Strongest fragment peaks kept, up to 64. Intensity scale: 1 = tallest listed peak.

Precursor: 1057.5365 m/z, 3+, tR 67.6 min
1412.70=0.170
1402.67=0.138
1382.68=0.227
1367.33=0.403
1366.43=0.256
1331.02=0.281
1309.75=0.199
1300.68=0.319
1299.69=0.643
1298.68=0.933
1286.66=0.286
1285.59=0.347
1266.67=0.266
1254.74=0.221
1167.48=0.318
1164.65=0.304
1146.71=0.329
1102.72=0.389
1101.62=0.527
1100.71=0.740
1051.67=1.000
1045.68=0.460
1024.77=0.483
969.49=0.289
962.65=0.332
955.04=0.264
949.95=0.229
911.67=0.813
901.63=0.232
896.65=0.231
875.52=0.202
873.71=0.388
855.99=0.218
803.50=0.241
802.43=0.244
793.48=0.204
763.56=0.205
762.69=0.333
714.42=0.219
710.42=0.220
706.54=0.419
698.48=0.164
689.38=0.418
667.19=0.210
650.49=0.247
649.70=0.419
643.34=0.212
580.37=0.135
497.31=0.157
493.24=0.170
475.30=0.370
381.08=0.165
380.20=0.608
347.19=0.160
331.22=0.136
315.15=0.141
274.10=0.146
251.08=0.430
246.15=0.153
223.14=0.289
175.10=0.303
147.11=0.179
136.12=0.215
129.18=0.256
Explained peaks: y1-H2O = 129.18 | Imm-Y = 136.12 | y1 = 147.11 | y2 = 246.15 | y3 = 347.19 | y4-NH3 = 493.24 | b4 = 497.31 | y11++ = 667.19 | b12++ = 698.48 | b7-H2O or y12++ = 710.42 | b13++ = 762.69 | b18++ = 1045.68 | b10 = 1167.48 | b23++ = 1331.02 | y12-NH3 = 1402.67
Putative peptide: GRWPGSSLYYEVEILSHDNKSQLYTVK via the M+1 peak
Estimated confidence: low

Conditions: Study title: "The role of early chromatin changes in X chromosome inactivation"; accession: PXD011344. Species sampled: Mus musculus. Protease for the digest: trypsin. The peptide ions were fragmented by HCD; the mass spectrometer was Orbitrap Fusion. MS2 resolution: low (0.5 m/z tolerance).